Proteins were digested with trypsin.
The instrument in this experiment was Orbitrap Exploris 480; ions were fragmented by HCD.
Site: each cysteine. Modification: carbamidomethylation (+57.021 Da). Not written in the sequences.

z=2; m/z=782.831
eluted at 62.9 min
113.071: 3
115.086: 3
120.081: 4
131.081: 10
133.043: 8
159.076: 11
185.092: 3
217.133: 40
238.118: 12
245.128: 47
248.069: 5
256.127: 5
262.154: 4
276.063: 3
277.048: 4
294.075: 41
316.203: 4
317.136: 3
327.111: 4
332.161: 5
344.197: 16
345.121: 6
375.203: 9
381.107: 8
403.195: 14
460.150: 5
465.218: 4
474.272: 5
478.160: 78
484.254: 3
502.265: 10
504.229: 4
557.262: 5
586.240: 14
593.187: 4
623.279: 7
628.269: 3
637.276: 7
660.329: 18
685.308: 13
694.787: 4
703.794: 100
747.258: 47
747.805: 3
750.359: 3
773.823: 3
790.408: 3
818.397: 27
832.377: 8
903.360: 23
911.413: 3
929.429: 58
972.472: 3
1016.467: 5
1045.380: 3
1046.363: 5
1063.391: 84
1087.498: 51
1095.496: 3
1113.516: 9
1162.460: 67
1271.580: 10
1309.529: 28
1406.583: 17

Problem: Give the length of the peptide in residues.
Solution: Residues: 14.

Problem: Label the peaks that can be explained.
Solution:
mz,ion
294.075,y2
381.107,y3
478.160,y4
593.187,y5
747.258,y7
903.360,y8
1063.391,y9
1162.460,y10
1309.529,y11
1406.583,y12
703.794,y12^2+
159.076,b2
256.127,b3
403.195,b4
502.265,b5
818.397,b7
972.472,b9
1087.498,b10
1271.580,b12
276.063,y2-18
460.150,y4-18
1045.380,y9-18
1046.363,y9-17
694.787,y12-18^2+
238.118,b3-18
484.254,b5-18
131.081,a2
375.203,a4
474.272,a5
773.823,precursor-18^2+
185.092,internal SP
217.133,internal PF-28
245.128,internal PF
248.069,internal SC
317.136,internal CR
327.111,internal PSC-18
332.161,internal SPF
344.197,internal PFV
345.121,internal PSC
504.229,internal PFVC
660.329,internal PFVCR
120.081,immonium F
133.043,immonium C(cam)

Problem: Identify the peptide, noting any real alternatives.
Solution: ASPFVCRPGDPSCD
Match probability: 0.99
Could also be: none